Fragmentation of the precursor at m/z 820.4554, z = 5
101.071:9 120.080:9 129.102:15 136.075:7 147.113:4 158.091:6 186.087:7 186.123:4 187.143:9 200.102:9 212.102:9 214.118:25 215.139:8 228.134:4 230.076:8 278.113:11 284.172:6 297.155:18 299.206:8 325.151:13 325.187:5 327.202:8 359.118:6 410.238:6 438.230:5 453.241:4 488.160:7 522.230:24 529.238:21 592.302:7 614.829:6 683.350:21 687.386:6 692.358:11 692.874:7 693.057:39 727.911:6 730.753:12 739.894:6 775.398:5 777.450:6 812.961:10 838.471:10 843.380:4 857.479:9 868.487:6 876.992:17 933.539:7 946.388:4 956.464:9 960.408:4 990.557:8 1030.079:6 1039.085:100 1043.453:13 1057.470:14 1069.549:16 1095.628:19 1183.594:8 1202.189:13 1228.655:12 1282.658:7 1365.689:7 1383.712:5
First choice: NDEELNKLLGGVTIAQGGVLPNIQAVLLPKKTESHHHK (almost certain)
Modifications: none
Theoretical neutral mass: 4097.2386 Da
Mass error: +0.5 ppm
Share of listed intensity explained: 72%
Taxon: Homo sapiens
Order taken from the database: N1-D2, L5-K7, I14-Q16, G17-V19, P29-H36
Peak annotations:
101.071 9 immonium Q
120.080 9 unassigned
129.102 15 y1-H2O
136.075 7 unassigned
147.113 4 y1
158.091 6 internal QG-CO
186.087 7 internal QG
186.123 4 unassigned
187.143 9 internal TI-CO
200.102 9 internal AQ
212.102 9 internal PN
214.118 25 internal GGV
215.139 8 internal TI
228.134 4 internal LN
230.076 8 b2
278.113 11 unassigned
284.172 6 y2
297.155 18 unassigned
299.206 8 unassigned
325.151 13 unassigned
325.187 5 internal LPN
327.202 8 internal LGGV
359.118 6 b3
410.238 6 unassigned
438.230 5 unassigned
453.241 4 internal PNIQ
488.160 7 b4
522.230 24 unassigned
529.238 21 unassigned
592.302 7 b11++
614.829 6 y10++
683.350 21 b13-H2O++
687.386 6 unassigned
692.358 11 b13++
692.874 7 unassigned
693.057 39 y18+++
727.911 6 y12++
730.753 12 y19+++
739.894 6 b14-H2O++
775.398 5 unassigned
777.450 6 y13++
812.961 10 y14++
838.471 10 unassigned
843.380 4 b7
857.479 9 unassigned
868.487 6 y15-NH3++
876.992 17 y15++
933.539 7 y16++
946.388 4 unassigned
956.464 9 b8
960.408 4 unassigned
990.557 8 y17++
1030.079 6 y18-H2O++
1039.085 100 y18++
1043.453 13 unassigned
1057.470 14 unassigned
1069.549 16 b9
1095.628 19 y19++
1183.594 8 b11
1202.189 13 y22++
1228.655 12 y10
1282.658 7 b12
1365.689 7 b13-H2O
1383.712 5 b13

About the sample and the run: The sample originates from Homo sapiens. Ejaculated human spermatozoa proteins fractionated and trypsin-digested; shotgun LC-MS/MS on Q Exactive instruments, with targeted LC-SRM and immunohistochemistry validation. Sample conditions: material: ejaculated spermatozoa. For digestion, trypsin was used. Fragmentation used: HCD.